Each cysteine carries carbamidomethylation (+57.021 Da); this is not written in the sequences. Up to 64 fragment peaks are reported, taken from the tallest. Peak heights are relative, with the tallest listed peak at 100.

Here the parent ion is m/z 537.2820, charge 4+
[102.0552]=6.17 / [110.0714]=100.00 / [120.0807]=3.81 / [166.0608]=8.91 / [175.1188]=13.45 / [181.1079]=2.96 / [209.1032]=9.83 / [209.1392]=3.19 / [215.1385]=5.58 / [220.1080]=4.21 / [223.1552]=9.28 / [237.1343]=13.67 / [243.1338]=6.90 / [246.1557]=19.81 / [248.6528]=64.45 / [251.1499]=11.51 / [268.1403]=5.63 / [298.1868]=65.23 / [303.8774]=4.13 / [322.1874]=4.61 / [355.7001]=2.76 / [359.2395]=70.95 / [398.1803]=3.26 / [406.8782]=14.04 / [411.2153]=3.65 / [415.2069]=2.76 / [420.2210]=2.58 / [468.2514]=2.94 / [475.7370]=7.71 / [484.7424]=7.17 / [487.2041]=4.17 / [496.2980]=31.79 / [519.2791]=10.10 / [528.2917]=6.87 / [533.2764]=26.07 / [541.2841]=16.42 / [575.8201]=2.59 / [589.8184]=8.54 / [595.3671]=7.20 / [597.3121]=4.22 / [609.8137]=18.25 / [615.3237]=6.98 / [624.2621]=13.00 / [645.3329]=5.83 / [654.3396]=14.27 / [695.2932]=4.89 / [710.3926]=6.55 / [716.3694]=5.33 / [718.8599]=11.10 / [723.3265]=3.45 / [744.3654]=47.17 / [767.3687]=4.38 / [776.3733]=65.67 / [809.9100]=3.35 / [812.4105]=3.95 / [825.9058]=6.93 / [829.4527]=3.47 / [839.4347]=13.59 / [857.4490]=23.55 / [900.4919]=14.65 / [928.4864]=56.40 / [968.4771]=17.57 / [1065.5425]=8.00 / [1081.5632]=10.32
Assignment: [Gln->pyro-Glu]-QRFLSELAHLEEDVHLAR - 99%
Mods: cyclisation to pyroglutamate on the N-terminus | Precursor error: +1.0 ppm | Intensity explained: 94% | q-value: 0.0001 | Source protein: Myomesin-2 (MYOM2, P54296) | Location: 102-119 | Precursor neutral mass: 2145.099 Da | Residues whose order the peaks leave open: Q1-R2
Ions assigned: {"immonium E": 102.0552, "immonium H": 110.0714, "immonium F": 120.0807, "y1": 175.1188, "internal-AH-28": 181.1079, "internal-AH": 209.1032, "internal-VH-28": 209.1392, "internal-EL-28": 215.1385, "internal-HL-28": 223.1552, "internal-VH": 237.1343, "internal-EL": 243.1338, "y2": 246.1557, "y4^2": 248.6528, "internal-HL": 251.1499, "b2": 268.1403, "y5^2": 298.1868, "internal-LAH": 322.1874, "y6^2": 355.7001, "y3": 359.2395, "b3-17": 398.1803, "y10^3": 406.8782, "y7-18^2": 411.2153, "b3": 415.2069, "y7^2": 420.2210, "y12^3": 468.2514, "y8-18^2": 475.7370, "y8^2": 484.7424, "internal-LEED": 487.2041, "y4": 496.2980, "b4": 528.2917, "b9^2": 533.2764, "y9^2": 541.2841, "b10^2": 589.8184, "y5": 595.3671, "b5-18": 597.3121, "y10^2": 609.8137, "b5": 615.3237, "y11^2": 645.3329, "b11^2": 654.3396, "y6": 710.3926, "a6": 716.3694, "b12^2": 718.8599, "b6": 744.3654, "b13-18^2": 767.3687, "b13^2": 776.3733, "y14^2": 809.9100, "b14^2": 825.9058, "a7": 829.4527, "y7": 839.4347, "b7": 857.4490, "a8": 900.4919, "b8": 928.4864, "y8": 968.4771, "b9": 1065.5425, "y9": 1081.5632}

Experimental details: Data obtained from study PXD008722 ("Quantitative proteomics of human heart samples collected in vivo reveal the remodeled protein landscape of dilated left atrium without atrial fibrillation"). The sample derives from Homo sapiens. The sample: material: right atrium biopsy; clinical group: mitral valve regurgitation; fraction: 3. The protease used was trypsin. Recorded with HCD fragmentation (instrument: Q Exactive).